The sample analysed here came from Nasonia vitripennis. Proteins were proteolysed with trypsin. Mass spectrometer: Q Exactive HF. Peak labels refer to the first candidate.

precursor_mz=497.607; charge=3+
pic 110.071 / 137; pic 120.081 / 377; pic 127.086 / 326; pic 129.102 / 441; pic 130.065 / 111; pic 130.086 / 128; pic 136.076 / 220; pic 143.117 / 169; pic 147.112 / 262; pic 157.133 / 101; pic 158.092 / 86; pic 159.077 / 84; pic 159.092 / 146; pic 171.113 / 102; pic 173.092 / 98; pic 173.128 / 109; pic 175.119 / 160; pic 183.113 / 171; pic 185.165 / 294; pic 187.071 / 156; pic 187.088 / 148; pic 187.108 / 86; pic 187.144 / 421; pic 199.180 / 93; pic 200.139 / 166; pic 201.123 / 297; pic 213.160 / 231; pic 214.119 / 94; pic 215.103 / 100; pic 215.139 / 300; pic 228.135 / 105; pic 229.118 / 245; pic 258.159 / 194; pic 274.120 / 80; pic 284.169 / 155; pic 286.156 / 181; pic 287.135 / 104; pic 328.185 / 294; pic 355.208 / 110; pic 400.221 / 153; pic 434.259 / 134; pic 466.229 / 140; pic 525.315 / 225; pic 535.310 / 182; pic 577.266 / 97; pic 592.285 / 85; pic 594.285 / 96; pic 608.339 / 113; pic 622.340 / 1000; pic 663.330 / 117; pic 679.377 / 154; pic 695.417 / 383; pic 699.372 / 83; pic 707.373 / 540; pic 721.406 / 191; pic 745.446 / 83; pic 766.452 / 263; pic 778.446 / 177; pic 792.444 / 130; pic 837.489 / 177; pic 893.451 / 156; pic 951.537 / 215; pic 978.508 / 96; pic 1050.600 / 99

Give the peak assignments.
* 147.112 = y1 +K
* 434.259 = y4 +SSL
* 535.310 = y5 +T
* 622.340 = y6 +S
* 721.406 = y7 +V
* 792.444 = y8 +A
* 978.508 = y10 +GE
* 173.092 = b2 +AT
* 287.135 = b3 +N
* 400.221 = b4 +L
* 699.372 = b7 +LGE
* 129.102 = y1-H2O
* 130.086 = y1-NH3

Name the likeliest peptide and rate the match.
ATNLLGEAVSTSSLK
ID confidence: 0.99
Other candidates: none close
Probable second peptide in the scan: LDVLVNAAGIAVAHK [z=3] - b2 229.118, y2 284.169, b3 328.185, y3 355.208, y5 525.315, y7 695.417, y8 766.452, y9 837.489, y10 951.537, y11 1050.600